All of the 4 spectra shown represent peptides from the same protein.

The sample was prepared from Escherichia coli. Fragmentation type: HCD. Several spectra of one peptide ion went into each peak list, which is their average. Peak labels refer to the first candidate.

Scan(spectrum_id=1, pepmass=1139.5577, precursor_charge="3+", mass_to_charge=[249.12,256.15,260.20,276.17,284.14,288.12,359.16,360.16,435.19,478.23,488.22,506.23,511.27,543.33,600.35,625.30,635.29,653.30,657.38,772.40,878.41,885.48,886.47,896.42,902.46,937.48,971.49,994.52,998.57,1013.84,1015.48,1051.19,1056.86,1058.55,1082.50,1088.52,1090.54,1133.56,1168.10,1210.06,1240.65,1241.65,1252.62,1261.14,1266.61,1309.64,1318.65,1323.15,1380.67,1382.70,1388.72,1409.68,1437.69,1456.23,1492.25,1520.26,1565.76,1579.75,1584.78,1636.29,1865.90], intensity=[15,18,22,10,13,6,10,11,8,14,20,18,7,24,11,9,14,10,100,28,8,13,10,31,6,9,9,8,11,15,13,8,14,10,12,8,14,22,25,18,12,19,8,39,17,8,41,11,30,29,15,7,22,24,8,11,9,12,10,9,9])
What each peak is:
260.20	y2 +LK
543.33	y4 +PW
600.35	y5 +G
657.38	y6 +G
772.40	y7 +D
885.48	y8 +I
998.57	y9 +L
1241.65	y12 +GGE
1388.72	y13 +F
937.48	y17^2
1168.10	y21^2
1261.14	y22^2 +W
1318.65	y23^2 +D
1382.70	y24^2 +K
1456.23	y25^2 +F
1520.26	y27^2 +GA
1013.84	y27^3
1584.78	y28^2 +E
1056.86	y28^3
1090.54	y29^3 +T
249.12	b2 +FT
435.19	b4 +EG
506.23	b5 +A
653.30	b6 +F
896.42	b8 +KD
1082.50	b9 +W
1088.52	b18^2
1210.06	b21^2 +GGE
1266.61	b22^2 +L
1323.15	b23^2 +I
1380.67	b24^2 +D
1437.69	b26^2 +GG
1252.62	y22-NH3^2
1309.64	y23-H2O^2
360.16	b3-H2O
488.22	b5-H2O
635.29	b6-H2O
878.41	b8-H2O
478.23	a5
625.30	a6
1133.56	precursor-H2O^3
256.15	internal PW-CO
276.17	internal FK
284.14	internal PW
288.12	internal TEG
359.16	internal TEGA
Peptide call: FTEGAFKDWGYQLAREEFGGELIDGGPWLK
Match confidence: confident

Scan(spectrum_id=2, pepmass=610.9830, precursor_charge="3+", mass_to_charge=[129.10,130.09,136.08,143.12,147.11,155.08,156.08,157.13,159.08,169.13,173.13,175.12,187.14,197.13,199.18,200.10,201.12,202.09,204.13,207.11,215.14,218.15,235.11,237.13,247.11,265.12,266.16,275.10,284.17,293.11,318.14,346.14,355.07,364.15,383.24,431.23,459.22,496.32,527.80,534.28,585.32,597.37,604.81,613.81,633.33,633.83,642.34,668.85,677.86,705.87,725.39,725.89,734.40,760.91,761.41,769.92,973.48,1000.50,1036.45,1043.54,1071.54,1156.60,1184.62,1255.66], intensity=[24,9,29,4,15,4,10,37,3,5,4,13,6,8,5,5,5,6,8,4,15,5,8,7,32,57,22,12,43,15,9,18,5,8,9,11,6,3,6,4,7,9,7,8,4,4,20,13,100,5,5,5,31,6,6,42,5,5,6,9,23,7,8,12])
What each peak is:
147.11	y1 +K
284.17	y2 +H
383.24	y3 +V
496.32	y4 +L
597.37	y5 +T
527.80	y9^2
585.32	y10^2 +D
642.34	y11^2 +N
677.86	y12^2 +A
734.40	y13^2 +I
769.92	y14^2 +A
293.11	b2 +EY
364.15	b3 +A
129.10	y1-H2O
130.09	y1-NH3
266.16	y2-H2O
633.33	y11-H2O^2
633.83	y11-NH3^2
668.85	y12-H2O^2
725.39	y13-H2O^2
725.89	y13-NH3^2
760.91	y14-H2O^2
761.41	y14-NH3^2
275.10	b2-H2O
346.14	b3-H2O
459.22	b4-H2O
265.12	a2
173.13	internal VT-CO
187.14	internal TL-CO
197.13	internal TL-H2O
201.12	internal VT
207.11	internal YA-CO
215.14	internal TL
235.11	internal YA
237.13	internal VH
136.08	Y immonium
Peptide call: EYAIANDRDSVTLVHK
Match confidence: confident

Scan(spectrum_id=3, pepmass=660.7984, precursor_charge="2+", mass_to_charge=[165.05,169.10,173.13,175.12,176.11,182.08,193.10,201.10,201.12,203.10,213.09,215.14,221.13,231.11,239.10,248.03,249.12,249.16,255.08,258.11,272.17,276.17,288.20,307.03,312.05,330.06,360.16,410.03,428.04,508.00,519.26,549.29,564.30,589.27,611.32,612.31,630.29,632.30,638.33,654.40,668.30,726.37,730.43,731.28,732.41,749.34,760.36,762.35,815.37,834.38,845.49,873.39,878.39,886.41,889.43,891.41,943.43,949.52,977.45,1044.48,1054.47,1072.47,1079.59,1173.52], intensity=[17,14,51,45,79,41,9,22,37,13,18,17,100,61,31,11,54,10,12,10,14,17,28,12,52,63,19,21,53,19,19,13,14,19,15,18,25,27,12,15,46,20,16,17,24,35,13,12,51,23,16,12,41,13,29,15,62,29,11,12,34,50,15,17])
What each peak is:
182.08	y1 +Y
239.10	y2 +G
668.30	y5 +KDW
815.37	y6 +F
886.41	y7 +A
943.43	y8 +G
1072.47	y9 +E
1173.52	y10 +T
249.12	b2 +FT
1054.47	y9-H2O
231.11	b2-H2O
360.16	b3-H2O
221.13	a2
258.11	internal EGA
Peptide call: FTEGAFKDWGY
Match confidence: confident

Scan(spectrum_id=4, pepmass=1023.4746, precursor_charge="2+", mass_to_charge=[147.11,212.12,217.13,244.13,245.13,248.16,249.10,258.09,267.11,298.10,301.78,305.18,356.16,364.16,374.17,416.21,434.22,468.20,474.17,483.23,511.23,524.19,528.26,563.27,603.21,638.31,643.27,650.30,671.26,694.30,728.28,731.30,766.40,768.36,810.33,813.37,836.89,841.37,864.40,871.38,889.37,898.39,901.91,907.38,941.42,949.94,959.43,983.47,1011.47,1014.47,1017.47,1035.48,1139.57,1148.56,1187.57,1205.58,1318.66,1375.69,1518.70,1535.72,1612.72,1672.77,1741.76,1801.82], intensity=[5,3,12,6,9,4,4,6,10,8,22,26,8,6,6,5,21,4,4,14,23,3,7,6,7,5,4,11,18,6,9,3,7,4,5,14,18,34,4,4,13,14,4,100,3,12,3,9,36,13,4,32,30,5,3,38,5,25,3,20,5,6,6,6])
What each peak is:
147.11	y1 +K
248.16	y2 +T
305.18	y3 +G
434.22	y4 +E
563.27	y5 +E
650.30	y6 +S
810.33	y7 +C[+57.0215]
907.38	y8 +P
1035.48	y9 +K
1148.56	y10 +I
1205.58	y11 +G
1318.66	y12 +I
1375.69	y13 +G
1535.72	y14 +C[+57.0215]
768.36	y14^2
1672.77	y15 +H
836.89	y15^2
1801.82	y16 +E
949.94	y17^2 +P
245.13	b2 +FP
374.17	b3 +E
511.23	b4 +H
671.26	b5 +C[+57.0215]
728.28	b6 +G
841.37	b7 +I
898.39	b8 +G
1011.47	b9 +I
1139.57	b10 +K
1612.72	b14
1741.76	b15 +E
416.21	y4-H2O
889.37	y8-H2O
1017.47	y9-H2O
1187.57	y11-H2O
1518.70	y14-NH3
356.16	b3-H2O
217.13	a2
483.23	a4
643.27	a5
813.37	a7
983.47	a9
1014.47	precursor-H2O^2
249.10	internal EH-H2O
258.09	internal PC[+57.0215]
267.11	internal EH
298.10	internal HC[+57.0215]
364.16	internal PEH
468.20	internal HC[+57.0215]GI
474.17	internal PC[+57.0215]SE
524.19	internal PEHC[+57.0215]
603.21	internal PC[+57.0215]SEE
694.30	internal PEHC[+57.0215]GI
Peptide call: FPEHC[+57.0215]GIGIKPC[+57.0215]SEEGTK
Match confidence: confident

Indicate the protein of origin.
Isocitrate dehydrogenase [NADP] (icd, P08200).

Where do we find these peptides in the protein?
FPEHCGIGIKPCSEEGTK (190-207), EYAIANDRDSVTLVHK (215-230), FTEGAFKDWGY (236-246), FTEGAFKDWGYQLAREEFGGELIDGGPWLK (236-265).

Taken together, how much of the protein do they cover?
The coverage comes to 64 of 416 residues, or 15%.